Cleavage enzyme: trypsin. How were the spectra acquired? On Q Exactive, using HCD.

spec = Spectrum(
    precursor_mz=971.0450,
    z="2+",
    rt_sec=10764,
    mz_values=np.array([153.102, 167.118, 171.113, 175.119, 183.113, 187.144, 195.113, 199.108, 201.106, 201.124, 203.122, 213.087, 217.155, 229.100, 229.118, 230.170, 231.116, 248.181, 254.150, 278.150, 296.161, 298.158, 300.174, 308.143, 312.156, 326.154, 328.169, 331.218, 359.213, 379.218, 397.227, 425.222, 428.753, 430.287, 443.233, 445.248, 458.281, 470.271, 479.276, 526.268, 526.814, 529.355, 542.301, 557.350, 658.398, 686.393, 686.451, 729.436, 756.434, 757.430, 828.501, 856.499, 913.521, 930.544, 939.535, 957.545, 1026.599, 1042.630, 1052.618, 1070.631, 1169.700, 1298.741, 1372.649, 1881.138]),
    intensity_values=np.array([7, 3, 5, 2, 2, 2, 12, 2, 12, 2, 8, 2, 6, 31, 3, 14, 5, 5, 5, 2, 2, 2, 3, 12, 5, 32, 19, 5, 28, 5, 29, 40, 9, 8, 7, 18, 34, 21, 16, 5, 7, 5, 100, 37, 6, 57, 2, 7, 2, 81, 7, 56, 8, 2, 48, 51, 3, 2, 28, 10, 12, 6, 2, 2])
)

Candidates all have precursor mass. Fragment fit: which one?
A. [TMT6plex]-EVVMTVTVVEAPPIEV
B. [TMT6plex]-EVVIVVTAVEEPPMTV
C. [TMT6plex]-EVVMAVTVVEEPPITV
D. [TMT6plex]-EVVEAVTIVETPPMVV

D, that is, [TMT6plex]-EVVEAVTIVETPPMVV.

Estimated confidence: 0.99
Fragment ions:
| m/z | ion |
|---|---|
| 167.118 | internal PP-CO |
| 171.113 | internal AV |
| 183.113 | internal VT-H2O |
| 195.113 | internal PP |
| 199.108 | internal TP |
| 201.106 | internal PM-CO |
| 201.124 | internal VT |
| 203.122 | internal MV-CO |
| 217.155 | y2 |
| 229.100 | internal PM |
| 229.118 | internal VE |
| 230.170 | whole tag |
| 231.116 | internal MV |
| 278.150 | internal TPP-H2O |
| 296.161 | internal TPP |
| 326.154 | internal PPM |
| 328.169 | internal PMV |
| 331.218 | a1 |
| 359.213 | b1 |
| 425.222 | internal PPMV |
| 430.287 | a2 |
| 445.248 | y4 |
| 458.281 | b2 |
| 529.355 | a3 |
| 542.301 | y5 |
| 557.350 | b3 |
| 658.398 | a4 |
| 686.393 | b4 |
| 729.436 | a5 |
| 757.430 | b5 |
| 828.501 | a6 |
| 856.499 | b6 |
| 939.535 | b7-H2O |
| 957.545 | b7 |
| 1042.630 | a8 |
| 1052.618 | b8-H2O |
| 1070.631 | b8 |
| 1169.700 | b9 |
| 1298.741 | b10 |